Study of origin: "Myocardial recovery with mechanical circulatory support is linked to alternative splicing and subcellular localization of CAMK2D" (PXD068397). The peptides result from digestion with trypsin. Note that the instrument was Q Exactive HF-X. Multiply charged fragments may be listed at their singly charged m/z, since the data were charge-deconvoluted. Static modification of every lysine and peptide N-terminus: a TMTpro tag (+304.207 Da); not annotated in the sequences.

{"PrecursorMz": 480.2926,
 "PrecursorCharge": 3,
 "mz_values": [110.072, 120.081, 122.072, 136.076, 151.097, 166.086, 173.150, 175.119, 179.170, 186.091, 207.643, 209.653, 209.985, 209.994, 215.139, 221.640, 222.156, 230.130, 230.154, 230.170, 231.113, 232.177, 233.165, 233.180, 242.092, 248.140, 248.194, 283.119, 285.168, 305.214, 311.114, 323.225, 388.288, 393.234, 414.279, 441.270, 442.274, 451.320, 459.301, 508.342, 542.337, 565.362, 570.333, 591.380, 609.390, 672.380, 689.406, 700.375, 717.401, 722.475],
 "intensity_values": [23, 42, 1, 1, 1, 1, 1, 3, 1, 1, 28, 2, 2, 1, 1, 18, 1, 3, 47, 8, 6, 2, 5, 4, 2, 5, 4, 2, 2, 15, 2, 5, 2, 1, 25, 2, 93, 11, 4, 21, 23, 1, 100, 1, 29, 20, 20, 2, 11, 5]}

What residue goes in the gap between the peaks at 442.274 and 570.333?
Gap 128.059: glutamine (Q), residue mass 128.059.

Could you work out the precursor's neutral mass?
That works out to 1437.856 Da: (m/z − 1.00728) × 3.

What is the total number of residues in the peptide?
The peptide is 7 residues long.

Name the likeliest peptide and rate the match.
HQFITGK
Confidence: 0.99
Close rivals: none found

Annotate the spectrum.
Imm-H 110.072 | Imm-F 120.081 | int. IT 215.139 | b1++ 221.640 | tag ion 305.214 | a1+ 414.279 | b1+ 442.274 | y1+ 451.320 | y2+ 508.342 | a2+ 542.337 | b2+ 570.333 | y3-H2O+ 591.380 | y3+ 609.390 | a3+ 689.406 | b3-NH3+ 700.375 | b3+ 717.401 | y4+ 722.475

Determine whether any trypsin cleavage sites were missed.
No missed cleavages.